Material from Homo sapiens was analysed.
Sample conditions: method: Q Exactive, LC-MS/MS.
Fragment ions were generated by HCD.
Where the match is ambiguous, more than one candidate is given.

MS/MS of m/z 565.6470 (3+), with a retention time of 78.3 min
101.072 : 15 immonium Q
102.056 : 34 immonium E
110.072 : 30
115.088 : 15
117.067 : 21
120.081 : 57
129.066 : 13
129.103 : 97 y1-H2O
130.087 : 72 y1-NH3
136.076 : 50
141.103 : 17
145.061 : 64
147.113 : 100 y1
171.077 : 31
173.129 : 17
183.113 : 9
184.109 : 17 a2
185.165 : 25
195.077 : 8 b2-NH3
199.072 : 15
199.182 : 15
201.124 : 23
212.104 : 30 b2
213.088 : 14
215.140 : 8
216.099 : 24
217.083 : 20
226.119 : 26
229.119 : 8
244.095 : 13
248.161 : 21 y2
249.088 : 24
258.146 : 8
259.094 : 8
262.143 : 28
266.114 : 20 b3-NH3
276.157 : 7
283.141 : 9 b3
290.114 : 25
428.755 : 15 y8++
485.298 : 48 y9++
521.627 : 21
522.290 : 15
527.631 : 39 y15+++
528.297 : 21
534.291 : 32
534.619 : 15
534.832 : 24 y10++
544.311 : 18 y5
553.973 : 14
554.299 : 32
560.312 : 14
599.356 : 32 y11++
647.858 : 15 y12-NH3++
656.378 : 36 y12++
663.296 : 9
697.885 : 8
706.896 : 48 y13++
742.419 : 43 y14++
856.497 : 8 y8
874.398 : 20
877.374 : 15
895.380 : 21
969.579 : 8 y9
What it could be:
  NPATNEVIGRVPQATK (99%)
Formula: C72H123N23O24
Mass error: +4.7 ppm
Backbone bonds with an ion: 11 of 15
Protein's organism: Homo sapiens
Neutral mass: 1693.919 Da
Order not fixed by the main ion series: G9-V11, P12-A14